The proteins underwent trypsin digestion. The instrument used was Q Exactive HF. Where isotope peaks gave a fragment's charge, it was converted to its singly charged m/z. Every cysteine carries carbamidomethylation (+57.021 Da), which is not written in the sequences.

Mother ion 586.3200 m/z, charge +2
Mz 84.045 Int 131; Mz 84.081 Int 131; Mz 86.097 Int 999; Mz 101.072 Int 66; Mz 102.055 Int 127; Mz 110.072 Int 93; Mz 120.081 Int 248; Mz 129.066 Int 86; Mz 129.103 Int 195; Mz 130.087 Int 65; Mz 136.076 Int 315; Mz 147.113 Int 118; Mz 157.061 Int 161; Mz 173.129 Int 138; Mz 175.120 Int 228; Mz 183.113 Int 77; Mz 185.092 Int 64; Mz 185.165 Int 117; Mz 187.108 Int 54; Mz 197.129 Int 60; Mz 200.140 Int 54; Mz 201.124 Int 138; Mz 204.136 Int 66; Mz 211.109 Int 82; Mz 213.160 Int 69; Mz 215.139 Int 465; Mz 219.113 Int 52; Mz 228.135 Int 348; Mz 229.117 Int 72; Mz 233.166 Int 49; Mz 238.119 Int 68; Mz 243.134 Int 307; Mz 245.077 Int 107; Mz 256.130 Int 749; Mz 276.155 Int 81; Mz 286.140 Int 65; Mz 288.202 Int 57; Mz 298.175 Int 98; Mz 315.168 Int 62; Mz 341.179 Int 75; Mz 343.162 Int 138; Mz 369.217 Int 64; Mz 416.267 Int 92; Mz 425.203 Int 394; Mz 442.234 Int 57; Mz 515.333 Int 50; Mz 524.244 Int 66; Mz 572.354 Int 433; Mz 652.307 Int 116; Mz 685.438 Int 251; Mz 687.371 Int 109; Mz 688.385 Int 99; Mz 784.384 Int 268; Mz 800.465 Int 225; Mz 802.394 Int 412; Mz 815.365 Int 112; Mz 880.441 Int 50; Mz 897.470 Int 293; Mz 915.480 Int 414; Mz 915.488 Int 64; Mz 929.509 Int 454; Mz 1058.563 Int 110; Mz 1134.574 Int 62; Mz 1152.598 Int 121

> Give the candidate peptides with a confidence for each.
LEEDLGVQIR - 0.99

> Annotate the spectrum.
84.045 is imm(E-H2O), 86.097 is imm(L/I), 101.072 is imm(Q), 102.055 is imm(E), 175.120 is y1, 215.139 is a2, 243.134 is b2, 286.140 is internal DLG, 288.202 is y2, 416.267 is y3, 515.333 is y4, 572.354 is y5, 685.438 is y6, 800.465 is y7, 929.509 is y8

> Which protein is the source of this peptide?
K Homology domain-containing protein (SMACR_06322, A0A8S9A2Y0), residues 318 to 327.